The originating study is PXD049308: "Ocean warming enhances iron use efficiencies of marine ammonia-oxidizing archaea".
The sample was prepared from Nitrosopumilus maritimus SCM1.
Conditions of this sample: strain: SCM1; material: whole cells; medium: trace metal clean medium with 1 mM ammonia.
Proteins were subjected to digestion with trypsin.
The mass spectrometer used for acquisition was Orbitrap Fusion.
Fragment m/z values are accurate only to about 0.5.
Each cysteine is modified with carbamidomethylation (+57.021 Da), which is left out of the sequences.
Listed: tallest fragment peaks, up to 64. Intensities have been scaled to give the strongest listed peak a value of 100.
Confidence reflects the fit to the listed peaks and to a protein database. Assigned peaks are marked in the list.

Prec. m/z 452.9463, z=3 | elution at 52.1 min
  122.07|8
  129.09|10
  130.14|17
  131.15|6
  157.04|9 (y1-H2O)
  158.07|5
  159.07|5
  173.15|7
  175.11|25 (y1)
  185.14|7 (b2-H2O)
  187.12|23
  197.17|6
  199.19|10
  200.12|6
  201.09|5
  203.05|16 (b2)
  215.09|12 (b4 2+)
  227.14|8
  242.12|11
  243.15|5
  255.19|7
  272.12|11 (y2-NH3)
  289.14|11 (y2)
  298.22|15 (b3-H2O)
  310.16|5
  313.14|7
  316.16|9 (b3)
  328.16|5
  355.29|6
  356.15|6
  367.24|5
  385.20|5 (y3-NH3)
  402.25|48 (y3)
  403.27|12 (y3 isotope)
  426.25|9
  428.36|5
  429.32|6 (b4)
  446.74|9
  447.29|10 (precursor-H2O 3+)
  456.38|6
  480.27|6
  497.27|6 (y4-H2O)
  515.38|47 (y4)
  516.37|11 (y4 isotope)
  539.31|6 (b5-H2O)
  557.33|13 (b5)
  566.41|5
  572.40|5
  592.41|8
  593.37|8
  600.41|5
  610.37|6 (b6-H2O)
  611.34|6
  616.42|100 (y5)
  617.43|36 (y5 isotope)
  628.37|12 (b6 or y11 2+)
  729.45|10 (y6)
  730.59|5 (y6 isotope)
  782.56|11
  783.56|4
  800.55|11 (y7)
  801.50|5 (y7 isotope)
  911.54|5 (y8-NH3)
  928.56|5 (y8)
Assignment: TTILQALTLLNR
Conf.: 0.99
Theoretical neutral mass: 1355.8136 Da
Bonds covered: 10 of 11
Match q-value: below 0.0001
Source protein: Endonuclease GajA/Old nuclease/RecF-like AAA domain-containing protein (Nmar_1398, A9A3N2)
Organism: Nitrosopumilus maritimus
Neutral mass: 1355.817 Da
Order taken from the database: none